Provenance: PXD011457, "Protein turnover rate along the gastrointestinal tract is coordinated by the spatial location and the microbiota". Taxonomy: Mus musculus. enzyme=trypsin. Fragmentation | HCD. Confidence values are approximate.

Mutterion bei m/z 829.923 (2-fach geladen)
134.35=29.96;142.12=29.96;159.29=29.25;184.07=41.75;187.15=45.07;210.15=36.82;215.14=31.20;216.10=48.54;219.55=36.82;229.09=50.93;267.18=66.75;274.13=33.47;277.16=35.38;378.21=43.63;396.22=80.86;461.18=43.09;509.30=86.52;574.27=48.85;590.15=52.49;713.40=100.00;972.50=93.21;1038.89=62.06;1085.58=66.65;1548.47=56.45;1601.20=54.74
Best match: ITNNMIC(cam)VGFLEGGK(+6)
P(correct): 0.99
Other contenders: none in contention
Modifications: carbamidomethylation on C7 and a heavy SILAC label on K15 | Monoisotopic mass: 1657.8263 Da | Matched intensity: 67% | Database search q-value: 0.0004 | Neutral mass: 1657.831 Da
Fragment ions: a2 at 187.15; y2 at 210.15; b2 at 215.14; int TN at 216.10; int NN at 229.09; y3 at 267.18; int IC(cam) at 274.13; y4-H2O at 378.21; y4 at 396.22; int TNNM at 461.18; y5 at 509.30; b5 at 574.27; y7 at 713.40; y9 at 972.50; y10 at 1085.58